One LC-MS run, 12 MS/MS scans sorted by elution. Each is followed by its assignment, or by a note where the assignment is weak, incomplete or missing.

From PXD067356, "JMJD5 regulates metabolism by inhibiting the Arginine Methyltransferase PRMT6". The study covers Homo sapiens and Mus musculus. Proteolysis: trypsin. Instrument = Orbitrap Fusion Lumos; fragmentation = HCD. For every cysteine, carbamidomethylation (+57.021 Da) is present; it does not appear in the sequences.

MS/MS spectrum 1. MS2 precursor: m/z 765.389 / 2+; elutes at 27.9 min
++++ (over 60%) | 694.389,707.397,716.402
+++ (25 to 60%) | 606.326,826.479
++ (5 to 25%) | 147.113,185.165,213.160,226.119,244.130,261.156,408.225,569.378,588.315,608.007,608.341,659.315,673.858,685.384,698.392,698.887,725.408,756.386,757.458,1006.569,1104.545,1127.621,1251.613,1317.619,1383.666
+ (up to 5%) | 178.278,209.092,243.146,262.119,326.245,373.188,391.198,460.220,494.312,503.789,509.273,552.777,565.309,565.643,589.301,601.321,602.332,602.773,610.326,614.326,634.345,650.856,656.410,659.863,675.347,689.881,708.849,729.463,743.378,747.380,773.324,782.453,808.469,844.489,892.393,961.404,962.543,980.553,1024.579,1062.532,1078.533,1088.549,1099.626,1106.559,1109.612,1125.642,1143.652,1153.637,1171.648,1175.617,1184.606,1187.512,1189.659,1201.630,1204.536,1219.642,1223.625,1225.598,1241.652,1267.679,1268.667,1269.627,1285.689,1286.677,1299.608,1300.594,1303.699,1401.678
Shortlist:
1) IVISRSTS(ph)PTFNK (confidence 0.99)
Calculated mass: 1528.7651 Da
Protein match: Fanconi anemia group J protein (BRIP1, Q9BX63)
Fragment matches: y1 at 147.113; a2 at 185.165; b2 at 213.160; y2-H2O at 243.146; y2-NH3 at 244.130; y2 at 261.156; internal FN at 262.119; b3 at 326.245; y3-NH3 at 391.198; y3 at 408.225; internal PTFN at 460.220; y4 at 509.273; b10-H2O²⁺ at 552.777; b5 at 569.378; y5-H2O at 588.315; y5-NH3 at 589.301; y10²⁺ at 602.773; y5 at 606.326; y11-H3PO4²⁺ at 610.326; b6 at 656.410; y11²⁺ at 659.315; y12-H3PO4²⁺ at 659.863; y6-H3PO4 at 675.347; y12²⁺ at 708.849; precursor-H3PO4²⁺ at 716.402; a7 at 729.463; precursor-H2O²⁺ at 756.386; b7 at 757.458; y6 at 773.324; b8-H3PO4 at 826.479; y8 at 961.404; b10-H3PO4 at 1024.579; b10-H2O at 1104.545; y10-H3PO4 at 1106.559; b11-H3PO4 at 1171.648; y10-NH3 at 1187.512; y10 at 1204.536; y11-H3PO4 at 1219.642; b11-H2O at 1251.613; b11 at 1269.627; b12-H3PO4 at 1285.689; y11-H2O at 1299.608; y11-NH3 at 1300.594; y11 at 1317.619; b12 at 1383.666

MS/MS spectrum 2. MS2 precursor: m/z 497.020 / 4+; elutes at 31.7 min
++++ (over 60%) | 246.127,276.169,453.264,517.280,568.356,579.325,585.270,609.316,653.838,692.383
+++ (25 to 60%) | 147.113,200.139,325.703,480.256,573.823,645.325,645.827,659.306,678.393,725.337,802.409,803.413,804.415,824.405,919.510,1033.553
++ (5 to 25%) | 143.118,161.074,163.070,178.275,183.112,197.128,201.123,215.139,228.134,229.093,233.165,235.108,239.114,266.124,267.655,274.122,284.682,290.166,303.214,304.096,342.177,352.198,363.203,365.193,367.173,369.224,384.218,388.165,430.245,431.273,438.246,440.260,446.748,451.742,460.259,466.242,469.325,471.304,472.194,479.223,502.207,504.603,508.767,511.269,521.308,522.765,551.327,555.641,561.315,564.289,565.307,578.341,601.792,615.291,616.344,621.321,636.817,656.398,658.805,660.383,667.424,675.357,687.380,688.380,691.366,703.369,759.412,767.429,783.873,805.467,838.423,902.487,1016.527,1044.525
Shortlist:
1) LTHQVVCINNINFQRK selected as M+1 (confidence 0.99)
Calculated mass: 1983.0472 Da
Fragment matches: y1 at 147.113; b2-H2O at 197.128; b2 at 215.139; b5²⁺ at 290.166; y2 at 303.214; internal INN at 342.177; b3 at 352.198; internal HQV at 365.193; internal THQ at 367.173; internal CIN at 388.165; y3 at 431.273; y7-NH3²⁺ at 451.742; y7²⁺ at 460.259; internal THQV at 466.242; b4 at 480.256; internal CINN at 502.207; y8-NH3²⁺ at 508.767; y8²⁺ at 517.280; a5 at 551.327; b5-H2O at 561.315; y9-NH3²⁺ at 565.307; y9²⁺ at 573.823; y4 at 578.341; b5 at 579.325; y10-NH3²⁺ at 645.325; y10-NH3²⁺ isotope at 645.827; y10²⁺ at 653.838; b6-H2O at 660.383; y5-NH3 at 675.357; b6 at 678.393; y5 at 692.383; y11²⁺ at 703.369; y6 at 805.467; b7 at 838.423; y7-NH3 at 902.487; y7 at 919.510; y8-NH3 at 1016.527; y8 at 1033.553

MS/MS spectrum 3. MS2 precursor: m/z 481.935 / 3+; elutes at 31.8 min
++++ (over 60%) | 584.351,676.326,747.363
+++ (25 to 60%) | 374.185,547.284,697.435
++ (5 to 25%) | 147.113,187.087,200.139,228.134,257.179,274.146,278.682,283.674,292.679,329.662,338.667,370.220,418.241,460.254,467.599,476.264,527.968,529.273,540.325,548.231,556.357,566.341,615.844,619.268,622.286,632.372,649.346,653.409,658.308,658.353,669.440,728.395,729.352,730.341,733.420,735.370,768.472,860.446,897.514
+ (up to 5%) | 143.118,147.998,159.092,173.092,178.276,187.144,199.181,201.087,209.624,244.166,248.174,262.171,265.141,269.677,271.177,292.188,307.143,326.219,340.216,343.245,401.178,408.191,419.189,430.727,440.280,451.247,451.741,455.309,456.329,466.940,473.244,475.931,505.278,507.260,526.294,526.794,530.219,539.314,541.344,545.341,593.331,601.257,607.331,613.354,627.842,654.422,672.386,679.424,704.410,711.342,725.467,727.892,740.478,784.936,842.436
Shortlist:
1) (carb)-GIRLTIAEERDK (confidence 0.90)
Calculated mass: 1442.7841 Da
Fragment matches: y1 at 147.113; internal AE-CO at 173.092; internal AE at 201.087; y3²⁺ at 209.624; y4-H2O²⁺ at 265.141; y4²⁺ at 274.146; b5-H2O²⁺ at 283.674; b5²⁺ at 292.679; y5-H2O²⁺ at 329.662; y5²⁺ at 338.667; b6-H2O²⁺ at 340.216; b3 at 370.220; y6²⁺ at 374.185; internal ERD at 401.178; y3 at 418.241; y7²⁺ at 430.727; precursor-H2O³⁺ at 475.931; precursor-NH3³⁺ at 476.264; y4-H2O at 529.273; internal EERD at 530.219; y4 at 547.284; a5 at 556.357; b5-H2O at 566.341; b5 at 584.351; y10-NH3²⁺ at 607.331; y10²⁺ at 615.844; b11²⁺ at 649.346; a6 at 669.440; y11²⁺ at 672.386; y5 at 676.326; b6-H2O at 679.424; b6 at 697.435; y6-H2O at 729.352; y6-NH3 at 730.341; a7 at 740.478; y6 at 747.363; b7 at 768.472; y7-H2O at 842.436; y7 at 860.446; b8 at 897.514

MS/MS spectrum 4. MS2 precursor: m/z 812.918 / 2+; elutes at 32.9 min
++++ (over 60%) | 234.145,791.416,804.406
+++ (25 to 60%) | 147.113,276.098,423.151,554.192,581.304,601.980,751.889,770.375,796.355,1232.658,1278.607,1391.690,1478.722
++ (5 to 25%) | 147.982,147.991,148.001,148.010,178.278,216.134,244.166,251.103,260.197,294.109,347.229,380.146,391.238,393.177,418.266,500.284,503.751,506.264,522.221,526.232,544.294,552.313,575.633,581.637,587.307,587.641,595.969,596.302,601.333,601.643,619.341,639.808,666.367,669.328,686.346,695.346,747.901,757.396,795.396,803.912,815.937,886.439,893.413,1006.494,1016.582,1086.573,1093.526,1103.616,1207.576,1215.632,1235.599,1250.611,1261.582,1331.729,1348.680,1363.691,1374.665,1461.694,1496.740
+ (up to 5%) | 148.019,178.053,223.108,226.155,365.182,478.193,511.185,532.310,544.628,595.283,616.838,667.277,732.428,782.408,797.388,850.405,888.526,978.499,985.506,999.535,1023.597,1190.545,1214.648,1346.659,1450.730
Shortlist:
1) (carb)-SYVESQRLSNALSK (confidence 0.85)
Calculated mass: 1623.8216 Da
Protein match: Centrosomal protein of 192 kDa (CEP192, Q8TEP8)
Fragment matches: y1 at 147.113; y2-H2O at 216.134; y2 at 234.145; b2-H2O at 276.098; b2 at 294.109; y3 at 347.229; a3 at 365.182; b3 at 393.177; y4 at 418.266; y9-NH3²⁺ at 500.284; b8²⁺ at 503.751; b4 at 522.221; y5 at 532.310; y10²⁺ at 552.313; b10-H2O²⁺ at 595.283; y6-H2O at 601.333; y11²⁺ at 616.838; y6 at 619.341; b11²⁺ at 639.808; y12²⁺ at 666.367; y7 at 732.428; y13²⁺ at 747.901; precursor-H2O²⁺ at 803.912; precursor-NH3²⁺ at 804.406; y8 at 888.526; b7 at 893.413; a8 at 978.499; b8 at 1006.494; y9 at 1016.582; b9 at 1093.526; y10 at 1103.616; b10-NH3 at 1190.545; b10 at 1207.576; y11-H2O at 1214.648; y11-NH3 at 1215.632; y11 at 1232.658; a11 at 1250.611; b11-NH3 at 1261.582; b11 at 1278.607; y12 at 1331.729; a12 at 1363.691; b12-NH3 at 1374.665; b12 at 1391.690; a13 at 1450.730; b13-NH3 at 1461.694; b13 at 1478.722

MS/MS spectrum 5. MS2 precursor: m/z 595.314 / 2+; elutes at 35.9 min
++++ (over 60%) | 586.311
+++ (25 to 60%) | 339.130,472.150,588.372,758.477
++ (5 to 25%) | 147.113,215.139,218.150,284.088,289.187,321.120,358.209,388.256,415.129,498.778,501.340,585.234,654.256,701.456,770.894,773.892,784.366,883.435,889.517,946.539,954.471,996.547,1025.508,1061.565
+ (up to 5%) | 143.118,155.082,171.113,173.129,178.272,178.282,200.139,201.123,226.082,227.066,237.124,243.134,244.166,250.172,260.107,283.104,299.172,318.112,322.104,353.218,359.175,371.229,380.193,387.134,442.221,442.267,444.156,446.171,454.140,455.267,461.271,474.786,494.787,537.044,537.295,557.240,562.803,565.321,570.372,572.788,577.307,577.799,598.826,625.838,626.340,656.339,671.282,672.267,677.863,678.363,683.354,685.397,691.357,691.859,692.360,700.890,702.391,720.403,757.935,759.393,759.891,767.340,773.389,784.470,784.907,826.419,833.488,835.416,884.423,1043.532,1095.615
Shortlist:
1) QN(deam)GMGLSIVAAK (confidence 0.99)
Calculated mass: 1188.6173 Da
Fragment matches: internal GL-CO at 143.118; y1 at 147.113; internal GL at 171.113; y2-H2O at 200.139; y2-NH3 at 201.123; y2 at 218.150; b2-H2O at 226.082; b2-NH3 at 227.066; b3-H2O at 283.104; b3-NH3 at 284.088; y3 at 289.187; internal GMGL at 359.175; y4-NH3 at 371.229; y4 at 388.256; b4-NH3 at 415.129; b5-NH3 at 472.150; y5 at 501.340; b6-NH3 at 585.234; precursor-H2O²⁺ at 586.311; y6 at 588.372; b7-H2O at 671.282; b7-NH3 at 672.267; y7 at 701.456; y8 at 758.477; b8-H2O at 784.366; b9-H2O at 883.435; b9-NH3 at 884.423; y9 at 889.517; y10 at 946.539; b10-H2O at 954.471; b11-H2O at 1025.508; y11 at 1061.565

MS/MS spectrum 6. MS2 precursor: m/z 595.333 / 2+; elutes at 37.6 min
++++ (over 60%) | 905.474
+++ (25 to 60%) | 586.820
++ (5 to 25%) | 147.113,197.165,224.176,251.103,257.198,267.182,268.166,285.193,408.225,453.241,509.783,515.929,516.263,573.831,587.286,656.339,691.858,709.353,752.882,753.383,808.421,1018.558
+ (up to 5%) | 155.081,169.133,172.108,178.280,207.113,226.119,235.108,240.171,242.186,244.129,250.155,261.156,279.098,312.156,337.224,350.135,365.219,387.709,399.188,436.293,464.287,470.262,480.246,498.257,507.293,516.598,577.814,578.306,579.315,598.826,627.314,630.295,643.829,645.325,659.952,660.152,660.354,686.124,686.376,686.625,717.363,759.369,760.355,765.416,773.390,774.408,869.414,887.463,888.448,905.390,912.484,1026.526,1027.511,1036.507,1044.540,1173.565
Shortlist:
1) (carb)-KLPVDSVFNK (confidence 0.90)
Calculated mass: 1188.6503 Da
Fragment matches: y1 at 147.113; b1 at 172.108; y2-NH3 at 244.129; a2 at 257.198; y2 at 261.156; b2-H2O at 267.182; b2-NH3 at 268.166; b2 at 285.193; internal PVD at 312.156; b3-NH3 at 365.219; internal PVDS at 399.188; y3 at 408.225; y8²⁺ at 453.241; b4-NH3 at 464.287; internal PVDSV at 498.257; y4 at 507.293; y9²⁺ at 509.783; b5-NH3 at 579.315; precursor-NH3²⁺ at 586.820; internal PVDSVF at 645.325; y6 at 709.353; b7-NH3 at 765.416; y7 at 808.421; y8-H2O at 887.463; y8-NH3 at 888.448; y8 at 905.474; b8-NH3 at 912.484; y9 at 1018.558; b9-NH3 at 1026.526

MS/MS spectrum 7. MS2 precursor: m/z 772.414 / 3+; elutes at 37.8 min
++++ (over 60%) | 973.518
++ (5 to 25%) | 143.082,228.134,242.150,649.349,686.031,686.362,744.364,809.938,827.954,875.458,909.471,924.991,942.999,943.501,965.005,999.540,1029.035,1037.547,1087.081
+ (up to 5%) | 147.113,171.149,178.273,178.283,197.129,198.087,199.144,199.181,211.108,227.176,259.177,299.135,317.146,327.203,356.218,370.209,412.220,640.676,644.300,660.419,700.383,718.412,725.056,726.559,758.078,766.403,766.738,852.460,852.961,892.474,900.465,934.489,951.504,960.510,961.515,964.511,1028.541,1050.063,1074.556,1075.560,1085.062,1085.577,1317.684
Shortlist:
1) (carb)-VVQPVMPTSLRMTRSATQAAK (confidence 0.40)
Fragment matches: b1 at 143.082; y1 at 147.113; internal PV at 197.129; internal VQ at 228.134; b2 at 242.150; b3 at 370.209; y18³⁺ at 649.349; internal PTSLRM at 686.362; y20³⁺ at 725.056; precursor-NH3³⁺ at 766.738; y15²⁺ at 809.938; y16²⁺ at 875.458; y17²⁺ at 924.991; y18-H2O²⁺ at 964.511; y18-NH3²⁺ at 965.005; y18²⁺ at 973.518; y19-H2O²⁺ at 1028.541; y19-NH3²⁺ at 1029.035; y19²⁺ at 1037.547; b20²⁺ at 1085.062; y20²⁺ at 1087.081

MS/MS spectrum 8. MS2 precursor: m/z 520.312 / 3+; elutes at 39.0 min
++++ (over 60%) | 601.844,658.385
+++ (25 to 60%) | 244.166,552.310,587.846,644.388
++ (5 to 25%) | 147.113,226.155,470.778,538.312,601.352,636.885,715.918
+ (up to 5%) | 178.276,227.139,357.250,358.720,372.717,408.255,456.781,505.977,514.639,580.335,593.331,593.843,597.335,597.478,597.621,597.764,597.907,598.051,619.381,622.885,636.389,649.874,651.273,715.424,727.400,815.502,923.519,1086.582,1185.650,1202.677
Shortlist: not identified

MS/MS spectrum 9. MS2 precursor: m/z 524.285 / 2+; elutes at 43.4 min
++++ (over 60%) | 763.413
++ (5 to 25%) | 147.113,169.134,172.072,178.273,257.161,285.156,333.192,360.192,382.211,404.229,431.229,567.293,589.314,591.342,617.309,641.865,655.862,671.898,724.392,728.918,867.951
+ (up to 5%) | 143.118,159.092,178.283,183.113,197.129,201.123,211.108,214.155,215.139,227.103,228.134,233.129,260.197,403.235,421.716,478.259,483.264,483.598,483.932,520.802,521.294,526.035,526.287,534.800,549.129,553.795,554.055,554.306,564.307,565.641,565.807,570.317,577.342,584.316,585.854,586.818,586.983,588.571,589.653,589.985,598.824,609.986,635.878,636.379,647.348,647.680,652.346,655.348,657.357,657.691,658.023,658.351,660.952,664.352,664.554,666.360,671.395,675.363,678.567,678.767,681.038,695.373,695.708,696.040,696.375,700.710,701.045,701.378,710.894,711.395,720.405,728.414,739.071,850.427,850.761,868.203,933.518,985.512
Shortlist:
1) (carb)-AGIPVYAWK (confidence 0.85)
Calculated mass: 1046.5549 Da
Protein match: Adenosylhomocysteinase (AHCY, P23526)
Fragment matches: y1 at 147.113; immonium W at 159.092; b2 at 172.072; a3 at 257.161; b3 at 285.156; y2 at 333.192; internal PVY at 360.192; b4 at 382.211; y3 at 404.229; internal PVYA at 431.229; y4 at 567.293; internal PVYAW at 617.309; y5 at 666.360; y6 at 763.413; y8 at 933.518

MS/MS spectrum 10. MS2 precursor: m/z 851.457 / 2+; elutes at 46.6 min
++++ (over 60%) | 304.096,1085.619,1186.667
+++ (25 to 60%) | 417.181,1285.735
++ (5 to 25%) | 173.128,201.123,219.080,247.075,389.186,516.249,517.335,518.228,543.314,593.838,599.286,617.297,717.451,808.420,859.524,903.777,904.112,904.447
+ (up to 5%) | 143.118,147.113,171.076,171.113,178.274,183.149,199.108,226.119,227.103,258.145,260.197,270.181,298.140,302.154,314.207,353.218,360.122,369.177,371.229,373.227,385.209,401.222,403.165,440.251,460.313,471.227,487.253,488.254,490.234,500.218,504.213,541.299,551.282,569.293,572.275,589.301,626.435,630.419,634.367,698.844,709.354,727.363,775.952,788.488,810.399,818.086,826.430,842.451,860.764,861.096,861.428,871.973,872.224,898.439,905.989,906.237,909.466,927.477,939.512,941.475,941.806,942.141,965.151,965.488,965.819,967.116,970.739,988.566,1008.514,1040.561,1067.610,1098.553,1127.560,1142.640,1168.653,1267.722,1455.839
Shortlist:
1) DMGLVTPEAASLGTVIK (confidence 0.99)
Calculated mass: 1700.9019 Da
Protein match: Cyclin-dependent kinase 12 (CDK12, Q9NYV4)
Fragment matches: internal GL-CO at 143.118; y1 at 147.113; internal GL at 171.113; internal VT-CO at 173.128; internal TP at 199.108; internal VT at 201.123; a2 at 219.080; internal PE at 227.103; b2 at 247.075; internal SLG at 258.145; y2 at 260.197; internal GLV at 270.181; internal PEA at 298.140; internal MGL at 302.154; b3 at 304.096; internal LVT at 314.207; internal PEAA at 369.177; internal GLVT at 371.229; a4 at 389.186; internal MGLV at 401.222; b4 at 417.181; y4 at 460.313; a5 at 488.254; b5 at 516.249; y5 at 517.335; y11²⁺ at 543.314; internal PEAASL at 569.293; a6 at 589.301; y12²⁺ at 593.838; b6-H2O at 599.286; b6 at 617.297; y6 at 630.419; y13-H2O²⁺ at 634.367; y7 at 717.451; y8 at 788.488; precursor-H2O²⁺ at 842.451; y9 at 859.524; y10 at 988.566; y11-H2O at 1067.610; y11 at 1085.619; y12-H2O at 1168.653; y12 at 1186.667; y13-H2O at 1267.722; y13 at 1285.735; y15 at 1455.839

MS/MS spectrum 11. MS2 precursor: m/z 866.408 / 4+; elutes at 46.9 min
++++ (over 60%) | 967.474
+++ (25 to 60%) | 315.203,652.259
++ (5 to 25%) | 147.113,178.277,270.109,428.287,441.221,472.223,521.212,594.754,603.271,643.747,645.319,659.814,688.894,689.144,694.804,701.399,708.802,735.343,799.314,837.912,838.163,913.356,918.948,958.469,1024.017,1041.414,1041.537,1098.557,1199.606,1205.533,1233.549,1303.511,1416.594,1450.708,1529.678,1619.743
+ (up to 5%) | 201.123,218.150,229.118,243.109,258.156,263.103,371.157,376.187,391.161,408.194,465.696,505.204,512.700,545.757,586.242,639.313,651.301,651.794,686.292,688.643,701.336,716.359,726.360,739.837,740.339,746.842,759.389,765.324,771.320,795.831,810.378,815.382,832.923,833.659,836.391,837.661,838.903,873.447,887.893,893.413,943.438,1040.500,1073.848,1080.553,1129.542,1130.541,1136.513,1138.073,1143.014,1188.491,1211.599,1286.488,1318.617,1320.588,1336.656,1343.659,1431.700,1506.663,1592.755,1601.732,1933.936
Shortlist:
1) TRGGS(ph)PYNQFDIIPGDTLGGHTGPAGDSWLPAK (confidence 0.95)
Calculated mass: 3461.6041 Da
Fragment matches: y1 at 147.113; y2-NH3 at 201.123; y2 at 218.150; internal DI at 229.118; internal NQ at 243.109; b2 at 258.156; internal FD at 263.103; internal PGD at 270.109; y3 at 315.203; internal PGDT at 371.157; internal FDI at 376.187; internal QFD at 391.161; b8-H3PO4²⁺ at 408.194; y4 at 428.287; b5-H3PO4 at 441.221; b9-H3PO4²⁺ at 472.223; internal NQFD at 505.204; b9-NH3²⁺ at 512.700; b9²⁺ at 521.212; b10-H3PO4²⁺ at 545.757; b11-H3PO4²⁺ at 603.271; b11-NH3²⁺ at 643.747; y20³⁺ at 645.319; b11²⁺ at 652.259; b12-H3PO4²⁺ at 659.814; b7-H3PO4 at 701.336; y6 at 701.399; b12²⁺ at 708.802; b13-H3PO4²⁺ at 716.359; internal PYNQFD at 765.324; a7 at 771.320; b7 at 799.314; b8-H3PO4 at 815.382; y17²⁺ at 832.923; y8 at 873.447; b8 at 913.356; y19²⁺ at 918.948; b9-H3PO4 at 943.438; y20-H2O²⁺ at 958.469; y20²⁺ at 967.474; y21²⁺ at 1024.017; b9 at 1041.414; y10 at 1041.537; y22²⁺ at 1080.553; y11 at 1098.557; y23²⁺ at 1138.073; b10 at 1188.491; y12 at 1199.606; b11-H3PO4 at 1205.533; y24²⁺ at 1211.599; b11-NH3 at 1286.488; b11 at 1303.511; b12-H3PO4 at 1318.617; y13 at 1336.656; b12 at 1416.594; b13-H3PO4 at 1431.700; y15 at 1450.708; b13 at 1529.678; y20 at 1933.936

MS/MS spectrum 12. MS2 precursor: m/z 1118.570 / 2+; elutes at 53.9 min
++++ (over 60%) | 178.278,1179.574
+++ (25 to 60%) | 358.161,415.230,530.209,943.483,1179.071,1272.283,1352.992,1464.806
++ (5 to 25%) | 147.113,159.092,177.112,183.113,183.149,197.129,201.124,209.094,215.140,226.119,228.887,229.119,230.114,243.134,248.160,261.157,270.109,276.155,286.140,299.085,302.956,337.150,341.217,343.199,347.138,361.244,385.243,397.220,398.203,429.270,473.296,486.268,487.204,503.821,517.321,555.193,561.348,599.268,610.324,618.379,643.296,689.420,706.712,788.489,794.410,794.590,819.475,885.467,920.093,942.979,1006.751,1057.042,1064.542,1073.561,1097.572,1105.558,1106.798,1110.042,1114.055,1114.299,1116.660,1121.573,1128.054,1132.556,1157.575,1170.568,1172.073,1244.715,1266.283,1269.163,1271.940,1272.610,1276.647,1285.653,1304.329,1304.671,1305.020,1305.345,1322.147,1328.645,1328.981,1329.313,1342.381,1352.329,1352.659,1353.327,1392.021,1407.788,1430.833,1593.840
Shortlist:
1) (carb)-ELEDLEGYQNTIVAGSLITK (confidence 0.85)
Calculated mass: 2235.1271 Da
Protein match: Pre-mRNA-processing factor 40 homolog A (PRPF40A, O75400)
Fragment matches: y1 at 147.113; y2 at 248.160; b2 at 286.140; y3 at 361.244; b4 at 530.209; y6 at 618.379; b5 at 643.296; y7 at 689.420; y8 at 788.489; y11 at 1116.660; y12 at 1244.715; y13 at 1407.788; y14 at 1464.806; y15 at 1593.840